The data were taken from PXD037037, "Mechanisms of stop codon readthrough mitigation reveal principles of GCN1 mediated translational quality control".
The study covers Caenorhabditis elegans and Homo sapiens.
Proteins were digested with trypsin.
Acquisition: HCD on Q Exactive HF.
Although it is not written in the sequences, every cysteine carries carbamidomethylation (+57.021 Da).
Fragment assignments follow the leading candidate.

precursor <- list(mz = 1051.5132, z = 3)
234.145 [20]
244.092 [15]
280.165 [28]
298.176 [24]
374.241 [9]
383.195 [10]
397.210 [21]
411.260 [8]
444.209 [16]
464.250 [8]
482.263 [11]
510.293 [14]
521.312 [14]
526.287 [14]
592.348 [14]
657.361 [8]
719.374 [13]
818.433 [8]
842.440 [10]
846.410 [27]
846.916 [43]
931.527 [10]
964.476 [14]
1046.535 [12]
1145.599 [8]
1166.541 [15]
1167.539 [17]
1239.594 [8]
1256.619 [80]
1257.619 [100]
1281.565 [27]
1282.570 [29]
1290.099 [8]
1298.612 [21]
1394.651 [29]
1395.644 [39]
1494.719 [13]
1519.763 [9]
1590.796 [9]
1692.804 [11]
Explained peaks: 719.374 is y6, 818.433 is y7 +V, 931.527 is y8 +L, 1046.535 is y9 +D, 1145.599 is y10 +V, 1519.763 is y14, 1590.796 is y15 +A, 1298.612 is y24^2, 444.209 is b4, 1290.099 is y24-NH3^2
Leading candidate: SLQDICIENSAGHHATMAAVDLVSTDQIR (0.90)
Modifications: only the fixed ones
Explained intensity: 14%
Bond coverage: 9 of 28
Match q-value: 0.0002
Taxon: Caenorhabditis elegans
Order not shown by the fragments: S1-D4, C6-H14, T16-A19, S24-R29